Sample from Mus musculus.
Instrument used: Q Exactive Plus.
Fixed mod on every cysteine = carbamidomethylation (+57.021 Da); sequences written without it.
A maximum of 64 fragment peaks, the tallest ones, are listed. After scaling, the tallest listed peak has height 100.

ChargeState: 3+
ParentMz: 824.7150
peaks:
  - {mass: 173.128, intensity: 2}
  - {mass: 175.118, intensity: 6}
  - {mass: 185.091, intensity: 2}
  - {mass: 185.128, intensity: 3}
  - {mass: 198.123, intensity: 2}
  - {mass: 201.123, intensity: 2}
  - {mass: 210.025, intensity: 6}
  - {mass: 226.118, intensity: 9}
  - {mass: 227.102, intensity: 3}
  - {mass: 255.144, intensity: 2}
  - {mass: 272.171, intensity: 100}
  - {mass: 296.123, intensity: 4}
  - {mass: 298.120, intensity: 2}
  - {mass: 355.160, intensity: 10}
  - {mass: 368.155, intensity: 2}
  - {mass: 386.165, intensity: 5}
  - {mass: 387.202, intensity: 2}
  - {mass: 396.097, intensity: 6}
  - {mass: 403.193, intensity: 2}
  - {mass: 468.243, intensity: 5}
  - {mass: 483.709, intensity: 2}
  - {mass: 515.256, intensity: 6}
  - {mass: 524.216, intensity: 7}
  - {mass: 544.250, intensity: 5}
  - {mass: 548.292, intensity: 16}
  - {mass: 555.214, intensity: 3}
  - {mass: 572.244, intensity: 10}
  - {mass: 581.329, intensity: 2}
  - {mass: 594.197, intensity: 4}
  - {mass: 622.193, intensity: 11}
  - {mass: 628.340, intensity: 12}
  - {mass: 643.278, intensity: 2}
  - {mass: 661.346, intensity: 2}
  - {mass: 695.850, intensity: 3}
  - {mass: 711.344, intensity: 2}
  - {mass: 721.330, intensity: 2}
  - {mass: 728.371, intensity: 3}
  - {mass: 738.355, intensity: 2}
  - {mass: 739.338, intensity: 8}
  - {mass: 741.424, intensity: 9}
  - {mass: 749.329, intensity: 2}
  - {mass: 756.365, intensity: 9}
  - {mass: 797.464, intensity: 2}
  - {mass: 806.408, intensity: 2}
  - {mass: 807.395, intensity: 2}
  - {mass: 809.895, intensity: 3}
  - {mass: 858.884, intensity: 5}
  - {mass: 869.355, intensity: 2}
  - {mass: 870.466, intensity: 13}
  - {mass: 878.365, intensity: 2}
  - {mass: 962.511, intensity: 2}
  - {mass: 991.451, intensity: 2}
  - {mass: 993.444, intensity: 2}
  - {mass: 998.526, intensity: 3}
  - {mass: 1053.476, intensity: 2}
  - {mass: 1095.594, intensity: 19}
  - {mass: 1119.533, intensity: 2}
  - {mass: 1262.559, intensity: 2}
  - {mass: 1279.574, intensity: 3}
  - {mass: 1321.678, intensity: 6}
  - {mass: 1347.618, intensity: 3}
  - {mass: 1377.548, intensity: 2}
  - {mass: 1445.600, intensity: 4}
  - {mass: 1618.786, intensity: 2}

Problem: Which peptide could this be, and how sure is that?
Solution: LAPSSNWPMS[Phospho]PEPQEILQDPR (very strong)

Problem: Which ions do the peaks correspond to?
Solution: y1 (175.118), internal PS (185.091), b2 (185.128), internal PQ-CO (198.123), internal PQ (226.118), internal PE (227.102), y2-NH3 (255.144), y2 (272.171), internal EPQ (355.160), internal PSSN (386.165), y3 (387.202), internal PMS[Phospho] (396.097), internal PQEI (468.243), y4 (515.256), y9²⁺ (548.292), internal PSSNW (572.244), internal PQEIL (581.329), internal PMS[Phospho]PE (622.193), y5 (628.340), y11²⁺ (661.346), y12-H3PO4²⁺ (695.850), a7 (728.371), b7-H2O (738.355), b7-NH3 (739.338), y6 (741.424), b7 (756.365), y14-H3PO4²⁺ (809.895), y14²⁺ (858.884), y7 (870.466), y8 (998.526), b10-H3PO4 (1053.476), b12-H3PO4 (1279.574), y11 (1321.678), b12 (1377.548), y14-H3PO4 (1618.786)

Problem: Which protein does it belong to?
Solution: Zinc finger and SCAN domain-containing protein 10 (Zscan10, Q3URR7), residues 197 to 217.

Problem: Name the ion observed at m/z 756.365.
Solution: m/z 756.365 is b7: the first 7 residues (LAPSSNW), charge 1+.